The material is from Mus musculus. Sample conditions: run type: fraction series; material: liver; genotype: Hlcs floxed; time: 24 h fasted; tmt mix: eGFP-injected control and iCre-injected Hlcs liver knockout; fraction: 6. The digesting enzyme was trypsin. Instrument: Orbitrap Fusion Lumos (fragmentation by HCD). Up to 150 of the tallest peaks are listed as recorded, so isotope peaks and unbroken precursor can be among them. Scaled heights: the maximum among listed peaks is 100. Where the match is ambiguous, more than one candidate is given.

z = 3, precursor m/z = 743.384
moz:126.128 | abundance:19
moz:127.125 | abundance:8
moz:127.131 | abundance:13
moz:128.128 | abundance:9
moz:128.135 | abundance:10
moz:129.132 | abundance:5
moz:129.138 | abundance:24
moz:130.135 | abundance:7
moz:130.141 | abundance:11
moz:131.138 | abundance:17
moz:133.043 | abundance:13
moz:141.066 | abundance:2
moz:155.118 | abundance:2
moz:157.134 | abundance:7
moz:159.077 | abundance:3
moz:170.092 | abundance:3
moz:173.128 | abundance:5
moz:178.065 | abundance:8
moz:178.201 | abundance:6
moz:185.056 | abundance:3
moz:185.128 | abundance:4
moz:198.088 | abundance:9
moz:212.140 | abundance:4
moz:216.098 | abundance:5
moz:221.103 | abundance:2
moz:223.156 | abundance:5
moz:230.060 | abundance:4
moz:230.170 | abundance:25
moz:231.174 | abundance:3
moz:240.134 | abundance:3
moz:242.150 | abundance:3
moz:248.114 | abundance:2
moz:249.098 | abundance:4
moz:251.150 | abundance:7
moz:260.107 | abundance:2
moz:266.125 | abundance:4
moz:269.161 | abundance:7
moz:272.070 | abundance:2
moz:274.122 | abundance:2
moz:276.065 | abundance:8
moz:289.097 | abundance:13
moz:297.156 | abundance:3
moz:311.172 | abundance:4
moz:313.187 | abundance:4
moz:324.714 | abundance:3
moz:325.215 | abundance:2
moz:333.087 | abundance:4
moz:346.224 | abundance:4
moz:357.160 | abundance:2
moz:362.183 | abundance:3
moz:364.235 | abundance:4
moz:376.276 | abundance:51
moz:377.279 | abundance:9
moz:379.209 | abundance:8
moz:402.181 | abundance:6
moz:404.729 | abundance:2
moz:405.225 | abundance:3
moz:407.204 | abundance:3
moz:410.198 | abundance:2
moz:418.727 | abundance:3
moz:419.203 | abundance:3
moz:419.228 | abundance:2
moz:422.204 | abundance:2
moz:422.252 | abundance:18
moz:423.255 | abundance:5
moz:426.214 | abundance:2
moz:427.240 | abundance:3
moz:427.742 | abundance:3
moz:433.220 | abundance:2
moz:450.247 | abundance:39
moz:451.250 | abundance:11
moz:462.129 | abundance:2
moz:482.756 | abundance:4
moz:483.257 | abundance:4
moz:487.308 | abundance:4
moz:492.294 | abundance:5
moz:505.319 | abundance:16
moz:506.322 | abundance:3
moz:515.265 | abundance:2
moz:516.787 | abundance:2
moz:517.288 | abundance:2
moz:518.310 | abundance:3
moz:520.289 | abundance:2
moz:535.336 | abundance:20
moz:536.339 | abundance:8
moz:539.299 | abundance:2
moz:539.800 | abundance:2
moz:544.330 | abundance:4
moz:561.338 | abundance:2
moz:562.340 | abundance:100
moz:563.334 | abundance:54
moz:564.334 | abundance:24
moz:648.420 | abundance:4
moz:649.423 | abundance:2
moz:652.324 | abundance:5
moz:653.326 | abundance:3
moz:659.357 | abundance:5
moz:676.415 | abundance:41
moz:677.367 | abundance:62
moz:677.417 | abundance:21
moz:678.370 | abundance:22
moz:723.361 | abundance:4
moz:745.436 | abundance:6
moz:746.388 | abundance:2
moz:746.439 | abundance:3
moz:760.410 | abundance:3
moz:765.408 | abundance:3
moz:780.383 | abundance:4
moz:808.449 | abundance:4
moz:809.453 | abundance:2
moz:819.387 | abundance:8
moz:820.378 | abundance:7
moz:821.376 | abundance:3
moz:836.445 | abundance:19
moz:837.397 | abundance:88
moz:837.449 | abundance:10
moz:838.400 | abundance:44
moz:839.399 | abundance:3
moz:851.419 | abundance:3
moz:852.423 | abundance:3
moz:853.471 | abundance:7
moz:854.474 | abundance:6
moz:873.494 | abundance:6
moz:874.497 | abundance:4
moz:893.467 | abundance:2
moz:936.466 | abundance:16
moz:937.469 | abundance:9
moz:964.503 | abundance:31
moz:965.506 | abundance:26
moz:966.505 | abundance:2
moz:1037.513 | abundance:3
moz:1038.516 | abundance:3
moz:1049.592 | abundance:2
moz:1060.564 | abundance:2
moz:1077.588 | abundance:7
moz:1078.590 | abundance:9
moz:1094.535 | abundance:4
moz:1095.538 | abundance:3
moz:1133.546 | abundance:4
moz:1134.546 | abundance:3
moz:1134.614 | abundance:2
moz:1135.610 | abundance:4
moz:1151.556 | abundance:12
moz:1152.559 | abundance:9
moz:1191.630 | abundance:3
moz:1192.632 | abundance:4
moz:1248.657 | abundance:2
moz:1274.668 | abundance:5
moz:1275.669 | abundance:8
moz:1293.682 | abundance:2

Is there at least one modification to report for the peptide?
Yes, namely carbamidomethylation on C7, carbamidomethylation on C14 and a TMT 6/10/11-plex tag on K18.

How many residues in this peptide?
18 residues long.

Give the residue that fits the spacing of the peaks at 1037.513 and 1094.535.
Measured gap 57.022 versus residue mass 57.021: a match to glycine (G).

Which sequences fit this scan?
ALQHIIC(cam)QLGGTVC(cam)DGEK(tmt) (high, 99%)

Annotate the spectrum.
562.34 [y3] | 837.40 [y5] | 677.37 [y4] | 563.33 [b5] | 376.28 [y1] | 838.40 [y5+i] | 676.42 [b6] | 450.25 [b4] | 964.50 [b8] | 965.51 [b8+i] | 230.17 [whole tag] | 129.14 [reporter] | 564.33 [b5+i] | 678.37 [y4+i] | 677.42 [b6+i] | 535.34 [a5] | 126.13 [reporter] | 836.45 [b7] | 422.25 [a4] | 131.14 [reporter] | 936.47 [y6] | 505.32 [y2] | 289.10 [int C(cam)Q] | 133.04 [Imm-C(cam)] | 127.13 [reporter] | 1151.56 [y9] | 130.14 [reporter] | 451.25 [b4+i] | 128.14 [reporter] | 837.45 [b7+i] | 1152.56 [y9+i] | 937.47 [y6+i] | 128.13 [reporter] | 1078.59 [b9+i] | 377.28 [y1+i] | 198.09 [int GGT-H2O] | 819.39 [y5-H2O] | 379.21 [int LQH] | 536.34 [a5+i] | 127.13 [reporter] | 276.07 [int C(cam)D] | 130.14 [reporter] | 251.15 [int HI] | 1077.59 [b9] | 157.13 [a2] | 820.38 [y5-NH3] | 402.18 [int IC(cam)Q] | 223.16 [int HI-CO] | 216.10 [int GGT] | 129.13 [reporter] | 659.36 [y4-H2O] | 1274.67 [b12-H2O] | 423.26 [a4+i] | 492.29 [int LQHI] | 266.13 [int QH] | 482.76 [b8(2+)] | 1192.63 [b11+i] | 364.24 [int HII] | 1094.54 [y8] | 487.31 [y2-H2O] | 1133.55 [y9-H2O] | 313.19 [b3] | 483.26 [b8(2+)+i] | 333.09 [int C(cam)DG] | 185.13 [b2] | 648.42 [a6] | 808.45 [a7] | 544.33 [y3-H2O] | 1095.54 [y8+i] | 506.32 [y2+i] | 418.73 [b7(2+)] | 1037.51 [y7] | 821.38 [y5-NH3+i] | 839.40 [y5+2i] | 1134.55 [y9-H2O+i] | 1038.52 [y7+i] | 419.20 [y5(2+)] | 1191.63 [b11] | 159.08 [int GT] | 242.15 [int LQ] | 231.17 [whole tag+i] | 260.11 [int VC(cam)] | 966.51 [b8+2i] | 1134.61 [b10] | 809.45 [a7+i] | 1049.59 [a9] | 419.23 [b7(2+)+i] | 539.30 [b9(2+)] | 141.07 [int GT-H2O] | 539.80 [b9(2+)+i] | 410.20 [y5-H2O(2+)] | 433.22 [b4-NH3] | 462.13 [int C(cam)DGE] | 274.12 [int IC(cam)] | 1060.56 [b9-NH3] | 515.27 [int IIC(cam)Q] | 649.42 [a6+i]

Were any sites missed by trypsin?
Missed sites: 0.

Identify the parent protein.
Peroxisomal sarcosine oxidase (Pipox, Q9D826), residues 157 to 174.

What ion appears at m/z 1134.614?
m/z 1134.614 is identified as b10, representing the first 10 residues (ALQHIICQLG), charge 1+.